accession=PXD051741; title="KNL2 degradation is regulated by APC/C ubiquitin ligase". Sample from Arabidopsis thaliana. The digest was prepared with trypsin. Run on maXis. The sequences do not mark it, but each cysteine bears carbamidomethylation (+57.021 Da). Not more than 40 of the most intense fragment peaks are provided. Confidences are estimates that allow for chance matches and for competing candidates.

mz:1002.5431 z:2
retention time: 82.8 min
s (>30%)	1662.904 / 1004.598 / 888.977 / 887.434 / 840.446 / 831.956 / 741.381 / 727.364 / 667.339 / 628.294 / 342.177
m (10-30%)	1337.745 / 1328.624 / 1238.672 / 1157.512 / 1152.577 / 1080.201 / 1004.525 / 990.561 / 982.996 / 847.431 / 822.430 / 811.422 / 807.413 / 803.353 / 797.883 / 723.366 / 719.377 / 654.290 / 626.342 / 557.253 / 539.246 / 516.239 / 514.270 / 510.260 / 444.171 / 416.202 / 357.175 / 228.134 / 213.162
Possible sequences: {"NINPDLVTFNALIDAFVK": 0.90}
Modifications: none
Precursor mass error: -0.6 ppm
Bond coverage: 5 of 17
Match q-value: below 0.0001
Protein: Uncharacterized protein (C24_LOCUS5212, A0A5S9WRT5)
Position in protein: 429-446
Taxon: Arabidopsis thaliana
Order not fixed by the main ion series: N1-I2, P4-L6, T8-F9, N10-K18
Matched peaks:
228.134  b2
342.177  b3
667.339  b6
831.956  y15²⁺
888.977  y16²⁺
990.561  y9
1238.672  y11
1337.745  y12
1662.904  y15